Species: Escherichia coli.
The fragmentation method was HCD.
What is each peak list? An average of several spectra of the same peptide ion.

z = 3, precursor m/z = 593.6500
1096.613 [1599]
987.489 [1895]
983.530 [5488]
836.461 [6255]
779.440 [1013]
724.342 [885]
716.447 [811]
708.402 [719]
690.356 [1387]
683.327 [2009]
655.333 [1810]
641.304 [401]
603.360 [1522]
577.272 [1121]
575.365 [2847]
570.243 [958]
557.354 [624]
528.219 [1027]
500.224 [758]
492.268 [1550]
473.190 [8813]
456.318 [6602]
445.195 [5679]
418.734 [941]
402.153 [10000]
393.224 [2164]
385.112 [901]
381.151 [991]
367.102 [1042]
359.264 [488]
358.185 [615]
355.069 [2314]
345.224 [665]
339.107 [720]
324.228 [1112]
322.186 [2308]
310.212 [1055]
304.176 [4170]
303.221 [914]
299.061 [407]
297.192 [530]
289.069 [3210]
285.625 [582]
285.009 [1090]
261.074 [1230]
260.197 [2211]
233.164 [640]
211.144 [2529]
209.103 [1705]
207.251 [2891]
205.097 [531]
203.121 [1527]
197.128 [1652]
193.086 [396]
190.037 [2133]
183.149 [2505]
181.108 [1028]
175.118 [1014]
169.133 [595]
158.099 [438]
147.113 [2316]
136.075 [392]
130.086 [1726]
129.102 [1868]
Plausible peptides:
1. H[+79.9663]AIAPLLFGADHPVLK [firm, 99%]
Mods: phosphorylation on H1; Chemical formula: C81H128N21O22P; Calculated monoisotopic mass: 1777.9280 Da; Share of listed intensity explained: 67%; Bond coverage: 14 of 15; From protein: Aromatic-amino-acid aminotransferase (tyrB, P04693); Taxon: Escherichia coli
Fragment assignments:
129.10 y1-H2O+
130.09 y1-NH3+
147.11 y1+
169.13 internal-PV-CO
183.15 internal-PL-CO
190.04 a1+
197.13 internal-PV
205.10 internal-FG
211.14 internal-PL
260.20 y2+
261.07 a2+
285.63 b5++
289.07 b2+
297.19 y5++
310.21 internal-PVL
324.23 internal-PLL
359.26 y3+
381.15 internal-GADH
402.15 b3+
418.73 y8++
445.20 a4+
456.32 y4+
473.19 b4+
492.27 y9++
570.24 b5+
655.33 a6+
683.33 b6+
708.40 y6+
779.44 y7+
836.46 y8+
983.53 y9+
1096.61 y10+